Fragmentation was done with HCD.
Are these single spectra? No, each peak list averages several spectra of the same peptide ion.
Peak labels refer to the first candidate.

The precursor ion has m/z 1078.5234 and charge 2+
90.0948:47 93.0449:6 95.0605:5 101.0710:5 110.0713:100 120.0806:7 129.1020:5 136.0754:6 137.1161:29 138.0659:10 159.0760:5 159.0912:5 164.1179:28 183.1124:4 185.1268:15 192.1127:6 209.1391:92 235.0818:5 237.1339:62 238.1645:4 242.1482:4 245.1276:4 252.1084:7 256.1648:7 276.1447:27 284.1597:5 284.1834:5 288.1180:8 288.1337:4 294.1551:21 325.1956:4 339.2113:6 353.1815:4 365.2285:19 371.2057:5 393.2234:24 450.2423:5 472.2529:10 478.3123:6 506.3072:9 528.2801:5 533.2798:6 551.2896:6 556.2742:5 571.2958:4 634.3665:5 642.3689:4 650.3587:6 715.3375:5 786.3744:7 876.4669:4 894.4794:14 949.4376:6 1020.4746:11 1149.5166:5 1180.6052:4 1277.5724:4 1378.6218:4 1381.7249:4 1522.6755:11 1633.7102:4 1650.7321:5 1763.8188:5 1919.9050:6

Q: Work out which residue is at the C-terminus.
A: The residue is arginine (R).

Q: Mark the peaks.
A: 185.1268 [y1], 371.2057 [y2], 472.2529 [y3], 715.3375 [y5], 786.3744 [y6], 949.4376 [y7], 1020.4746 [y8], 1149.5166 [y9], 1277.5724 [y10], 1378.6218 [y11], 1522.6755 [y13], 1650.7321 [y14], 1763.8188 [y15], 1919.9050 [y17], 237.1339 [b2], 294.1551 [b3], 393.2234 [b4], 506.3072 [b5], 634.3665 [b6], 1633.7102 [y14-NH3], 276.1447 [b3-H2O], 209.1391 [a2], 365.2285 [a4], 478.3123 [a5], 242.1482 [internal LQ], 256.1648 [internal VGV], 288.1337 [internal TW], 101.0710 [Imm-Q], 110.0713 [Imm-H], 136.0754 [Imm-Y], 159.0912 [Imm-W]

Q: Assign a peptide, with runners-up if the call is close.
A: HVGVLQGSTQEAYANETWR[Label:13C(6)15N(4)]
ID confidence: 0.99

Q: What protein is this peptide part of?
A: Lysine/arginine/ornithine-binding periplasmic protein (argT, P09551), residues 135 to 153.